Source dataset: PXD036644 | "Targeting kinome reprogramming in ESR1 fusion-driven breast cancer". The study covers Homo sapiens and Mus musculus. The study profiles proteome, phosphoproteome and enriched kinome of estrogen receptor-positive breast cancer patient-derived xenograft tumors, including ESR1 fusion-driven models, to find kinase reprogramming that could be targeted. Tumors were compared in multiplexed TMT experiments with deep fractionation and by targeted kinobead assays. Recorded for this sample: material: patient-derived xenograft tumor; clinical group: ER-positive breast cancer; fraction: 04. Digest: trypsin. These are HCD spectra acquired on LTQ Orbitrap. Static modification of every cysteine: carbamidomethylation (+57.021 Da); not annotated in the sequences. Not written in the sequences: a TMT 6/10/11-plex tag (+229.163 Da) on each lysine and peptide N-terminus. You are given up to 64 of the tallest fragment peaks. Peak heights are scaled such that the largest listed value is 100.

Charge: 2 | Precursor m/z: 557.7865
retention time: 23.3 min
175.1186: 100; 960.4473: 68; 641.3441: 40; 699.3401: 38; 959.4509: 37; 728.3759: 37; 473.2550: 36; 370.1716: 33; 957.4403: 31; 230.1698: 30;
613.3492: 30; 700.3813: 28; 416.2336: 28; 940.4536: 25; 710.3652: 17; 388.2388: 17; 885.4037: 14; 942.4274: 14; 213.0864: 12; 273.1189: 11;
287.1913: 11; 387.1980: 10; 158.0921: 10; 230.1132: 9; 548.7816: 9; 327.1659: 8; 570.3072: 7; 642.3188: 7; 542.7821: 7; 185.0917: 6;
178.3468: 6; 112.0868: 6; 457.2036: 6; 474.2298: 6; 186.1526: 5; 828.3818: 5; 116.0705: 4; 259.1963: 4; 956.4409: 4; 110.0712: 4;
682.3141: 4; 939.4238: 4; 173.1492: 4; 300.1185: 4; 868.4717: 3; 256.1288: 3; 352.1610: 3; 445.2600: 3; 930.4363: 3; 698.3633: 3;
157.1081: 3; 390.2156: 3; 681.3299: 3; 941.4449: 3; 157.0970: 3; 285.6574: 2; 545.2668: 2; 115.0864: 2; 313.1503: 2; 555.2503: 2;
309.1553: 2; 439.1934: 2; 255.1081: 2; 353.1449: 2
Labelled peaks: y1 = 175.1186; b5 = 641.3441; y7 = 699.3401; b6 = 728.3759; b3 = 473.2550; y3-NH3 = 370.1716; cleaved tag = 230.1698; a5 = 613.3492; a6 = 700.3813; b2 = 416.2336; b8 = 940.4536; b6-H2O = 710.3652; a2 = 388.2388; int(PD) = 213.0864; y2-NH3 = 273.1189; b1 = 287.1913; y3 = 387.1980; y1-NH3 = 158.0921; precursor-H2O²⁺ = 548.7816; b4 = 570.3072; y6 = 642.3188; int(SP) = 185.0917; Imm-R-NH3 = 112.0868; y4-NH3 = 457.2036; y4 = 474.2298; y8 = 828.3818; a1 = 259.1963; y7-NH3 = 682.3141; int(SPD) = 300.1185; int(PAS) = 256.1288; a3 = 445.2600; y1-H2O = 157.1081; y7-H2O = 681.3299; int(SP-CO) = 157.0970; y5 = 545.2668; y6-NH3²⁺ = 313.1503
Candidate peptides:
  GEGPASPDR (prob. 0.99)
Modifications: only the fixed ones
Calculated mass: 1113.5617 Da
Mass error: -3.0 ppm
Explained intensity: 70%
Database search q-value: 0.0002
Protein match: Neuronal cell adhesion molecule (NRCAM, Q92823)
Location: 935-943
Species: Homo sapiens
Neutral mass: 1113.558 Da
Order not fixed by the main ion series: P7-D8